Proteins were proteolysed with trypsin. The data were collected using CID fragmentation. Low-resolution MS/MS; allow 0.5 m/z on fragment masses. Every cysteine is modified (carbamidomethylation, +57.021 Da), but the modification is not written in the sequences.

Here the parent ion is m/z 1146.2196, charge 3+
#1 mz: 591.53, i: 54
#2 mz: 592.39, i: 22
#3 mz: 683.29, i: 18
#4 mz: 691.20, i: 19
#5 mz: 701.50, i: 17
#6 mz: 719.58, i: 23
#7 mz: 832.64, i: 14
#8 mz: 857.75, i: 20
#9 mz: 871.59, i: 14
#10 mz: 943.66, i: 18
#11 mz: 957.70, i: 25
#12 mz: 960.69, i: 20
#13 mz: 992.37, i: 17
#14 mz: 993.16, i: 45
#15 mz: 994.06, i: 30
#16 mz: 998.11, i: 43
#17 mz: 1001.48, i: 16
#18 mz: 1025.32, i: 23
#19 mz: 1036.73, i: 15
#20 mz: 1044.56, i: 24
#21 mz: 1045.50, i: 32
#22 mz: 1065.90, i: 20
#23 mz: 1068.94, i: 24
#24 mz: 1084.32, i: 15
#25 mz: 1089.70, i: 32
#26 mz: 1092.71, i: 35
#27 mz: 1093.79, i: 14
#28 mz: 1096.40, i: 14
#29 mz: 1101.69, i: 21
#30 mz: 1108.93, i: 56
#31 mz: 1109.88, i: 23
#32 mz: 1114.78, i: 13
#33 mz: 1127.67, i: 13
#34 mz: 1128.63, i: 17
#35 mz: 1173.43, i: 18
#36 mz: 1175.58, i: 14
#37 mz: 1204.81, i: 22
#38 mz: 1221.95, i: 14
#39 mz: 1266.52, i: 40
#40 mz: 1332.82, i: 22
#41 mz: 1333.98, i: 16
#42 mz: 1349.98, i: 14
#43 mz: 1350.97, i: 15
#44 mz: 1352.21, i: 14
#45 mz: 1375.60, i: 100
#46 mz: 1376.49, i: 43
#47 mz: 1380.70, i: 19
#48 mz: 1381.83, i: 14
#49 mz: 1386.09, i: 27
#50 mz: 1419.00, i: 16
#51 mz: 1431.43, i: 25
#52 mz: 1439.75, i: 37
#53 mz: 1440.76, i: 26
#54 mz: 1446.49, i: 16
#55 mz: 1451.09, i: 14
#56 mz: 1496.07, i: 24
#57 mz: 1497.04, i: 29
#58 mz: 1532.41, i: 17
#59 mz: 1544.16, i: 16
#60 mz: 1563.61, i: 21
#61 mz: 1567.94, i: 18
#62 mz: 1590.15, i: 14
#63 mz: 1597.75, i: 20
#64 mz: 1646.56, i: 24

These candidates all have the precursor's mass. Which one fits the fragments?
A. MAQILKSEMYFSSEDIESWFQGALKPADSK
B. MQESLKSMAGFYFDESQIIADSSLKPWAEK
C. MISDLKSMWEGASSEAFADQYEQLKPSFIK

C, sequence MISDLKSMWEGASSEAFADQYEQLKPSFIK. Matches (b and y ions) = 8 for A, 2 for B and 19 for C.

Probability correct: 0.99
Peak identities: 591.53 y5, 592.39 y5 M+1, 719.58 y6, 832.64 y7, 857.75 y14 2+, 957.70 y16 2+, 960.69 y8, 1001.48 y17 2+, 1044.56 y18 2+, 1084.32 b20-H2O 2+, 1089.70 y9, 1092.71 b9, 1093.79 b9 M+1, 1108.93 y20 2+, 1173.43 y21 2+, 1266.52 y22 2+, 1350.97 b24-H2O 2+, 1375.60 y24 2+, 1496.07 y26 2+ or y12